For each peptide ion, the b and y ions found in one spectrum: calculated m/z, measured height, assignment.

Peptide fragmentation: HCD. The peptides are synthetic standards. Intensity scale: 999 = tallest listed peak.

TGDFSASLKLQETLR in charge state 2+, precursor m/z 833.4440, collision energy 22
175.12	150	y1
274.10	156	b3
389.25	215	y3
421.17	94	b4
508.20	99	b5
518.29	172	y4
579.24	119	b6
579.85	84	y10 2+
623.36	184	y11 2+
646.35	233	y5
666.27	93	b7
696.90	999	y12 2+
754.41	268	y13 2+
759.44	434	y6
779.36	215	b8
782.92	133	y14 2+
887.53	578	y7
907.45	193	b9
1000.61	235	y8
1020.54	175	b10
1087.65	394	y9
1158.68	236	y10
1245.72	114	y11
1491.77	97	b14

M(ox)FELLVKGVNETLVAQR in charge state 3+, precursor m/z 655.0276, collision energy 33
175.12	259	y1
295.11	670	b2
303.18	91	y2
374.21	589	y3
424.15	757	b3
473.28	720	y4
537.24	213	b4
586.37	562	y5
607.85	764	y11 2+
650.32	118	b5
657.38	542	y12 2+
687.41	661	y6
713.92	372	y13 2+
749.39	107	b6
770.46	584	y14 2+
816.46	374	y7
834.99	390	y15 2+
908.52	139	y16 2+
930.50	672	y8
934.51	89	b8
1029.57	132	y9
1086.59	999	y10
1214.69	351	y11
1313.75	105	y12

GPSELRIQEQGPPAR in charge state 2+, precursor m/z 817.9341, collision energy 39
155.08	540	b2
175.12	999	y1
242.11	333	b3
246.16	54	y2
343.21	125	y3
371.16	198	b4
440.26	483	y4
484.24	93	b5
497.28	405	y5
505.77	28	b9 2+
569.80	35	b10 2+
576.32	89	y10 2+
598.31	51	b11 2+
625.34	623	y6
632.86	651	y11 2+
640.34	295	b6
695.36	51	b13 2+
697.38	65	y12 2+
753.43	81	b7
754.38	356	y7
789.42	52	y14 2+
881.48	158	b8
882.44	552	y8
995.53	679	y9
1010.53	303	b9
1138.59	196	b10
1195.61	597	b11
1292.66	32	b12
1460.75	55	b14

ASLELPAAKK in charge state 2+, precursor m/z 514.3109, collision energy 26
147.11	92	y1
159.08	202	b2
257.67	8	y5 2+
272.16	86	b3
275.21	66	y2
314.21	17	y6 2+
346.24	40	y3
378.73	33	y7 2+
401.20	357	b4
417.28	46	y4
435.28	930	y8 2+
478.79	582	y9 2+
627.42	784	y6
682.38	11	b7
753.41	39	b8
756.46	999	y7
869.55	380	y8
881.51	13	b9
956.58	59	y9

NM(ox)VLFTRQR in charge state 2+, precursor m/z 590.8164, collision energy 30
175.12	999	y1
262.09	927	b2
303.18	289	y2
361.15	554	b3
410.74	104	y6 2+
459.28	71	y3
460.28	356	y7 2+
474.24	76	b4
533.79	93	y8 2+
707.39	346	y5
820.48	333	y6
919.55	247	y7
1006.51	114	b8